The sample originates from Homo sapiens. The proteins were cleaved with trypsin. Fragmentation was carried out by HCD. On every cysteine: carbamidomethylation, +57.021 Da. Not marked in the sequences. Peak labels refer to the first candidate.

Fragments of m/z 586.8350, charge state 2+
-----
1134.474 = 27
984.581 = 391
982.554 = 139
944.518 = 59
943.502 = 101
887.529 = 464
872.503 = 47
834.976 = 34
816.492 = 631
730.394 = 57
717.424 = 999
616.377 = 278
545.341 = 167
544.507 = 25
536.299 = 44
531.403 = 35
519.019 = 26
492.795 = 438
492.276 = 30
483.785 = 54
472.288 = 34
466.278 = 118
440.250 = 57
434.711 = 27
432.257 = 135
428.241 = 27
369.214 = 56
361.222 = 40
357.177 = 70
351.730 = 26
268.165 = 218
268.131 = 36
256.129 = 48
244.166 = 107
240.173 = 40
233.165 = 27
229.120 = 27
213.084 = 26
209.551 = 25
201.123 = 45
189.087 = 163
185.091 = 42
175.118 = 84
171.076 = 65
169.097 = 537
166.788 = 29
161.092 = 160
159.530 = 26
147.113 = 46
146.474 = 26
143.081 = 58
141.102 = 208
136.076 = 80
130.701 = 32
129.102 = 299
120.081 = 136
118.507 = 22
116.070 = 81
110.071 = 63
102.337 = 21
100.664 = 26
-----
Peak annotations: 175.12 -> y(1), 361.22 -> y(3), 432.26 -> y(4), 545.34 -> y(5), 616.38 -> y(6), 717.42 -> y(7), 816.49 -> y(8), 887.53 -> y(9), 984.58 -> y(10), 492.80 -> y(10)^2+, 189.09 -> b(2), 357.18 -> b(4), 483.79 -> y(10)-H2O^2+, 171.08 -> b(2)-H2O, 268.13 -> b(3)-H2O, 161.09 -> a(2), 141.10 -> int(PA-CO), 169.10 -> int(PA), 185.09 -> int(SP), 201.12 -> int(VT), 256.13 -> int(SPA), 268.17 -> int(PAV), 369.21 -> int(PAVT), 440.25 -> int(PAVTA)
Leading candidate: TSPAVTALAVSR - 99%
Mods: none; Monoisotopic mass: 1171.6561 Da; Bonds covered: 9 of 11; Residues whose order the peaks leave open: T1-S2, V10-S11